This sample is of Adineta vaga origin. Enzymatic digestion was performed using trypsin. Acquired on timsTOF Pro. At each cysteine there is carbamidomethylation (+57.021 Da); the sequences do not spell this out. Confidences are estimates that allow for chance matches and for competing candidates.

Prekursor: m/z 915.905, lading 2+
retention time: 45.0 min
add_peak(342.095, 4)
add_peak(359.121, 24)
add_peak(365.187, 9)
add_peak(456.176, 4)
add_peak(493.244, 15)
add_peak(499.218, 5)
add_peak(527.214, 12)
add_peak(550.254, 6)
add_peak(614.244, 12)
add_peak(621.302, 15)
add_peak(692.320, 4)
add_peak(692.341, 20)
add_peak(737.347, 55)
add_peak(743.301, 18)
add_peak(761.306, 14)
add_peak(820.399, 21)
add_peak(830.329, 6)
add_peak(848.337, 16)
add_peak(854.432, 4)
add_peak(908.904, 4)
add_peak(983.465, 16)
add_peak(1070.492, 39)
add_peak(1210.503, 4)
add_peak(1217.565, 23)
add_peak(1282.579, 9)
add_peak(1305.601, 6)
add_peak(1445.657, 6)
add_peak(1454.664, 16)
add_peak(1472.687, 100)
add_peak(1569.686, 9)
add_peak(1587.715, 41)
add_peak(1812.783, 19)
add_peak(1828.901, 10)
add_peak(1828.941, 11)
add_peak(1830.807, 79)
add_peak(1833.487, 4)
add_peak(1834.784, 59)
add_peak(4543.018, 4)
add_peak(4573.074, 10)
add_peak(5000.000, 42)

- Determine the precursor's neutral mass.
  By the relation M = (m/z − 1.00728) × 2, M is 1829.795 Da.

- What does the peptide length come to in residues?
  It contains 16 residues.

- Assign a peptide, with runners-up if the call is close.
  DQDPASFSYQAQQSMK
Assignment confidence: 99%

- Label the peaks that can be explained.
  1472.687	y_13
1830.807	p
1587.715	y_14
1070.492	y_9
359.121	b_3
1217.565	y_10
820.399	y_7
692.341	y_6
743.301	b_7-H2O
1454.664	y_13-H2O
848.337	b_8
983.465	y_8
621.302	y_5
493.244	y_4
761.306	b_7
527.214	b_5
614.244	b_6
365.187	y_3
830.329	b_8-H2O
499.218	a_5
456.176	b_4
342.095	b_3-NH3
1210.503	b_11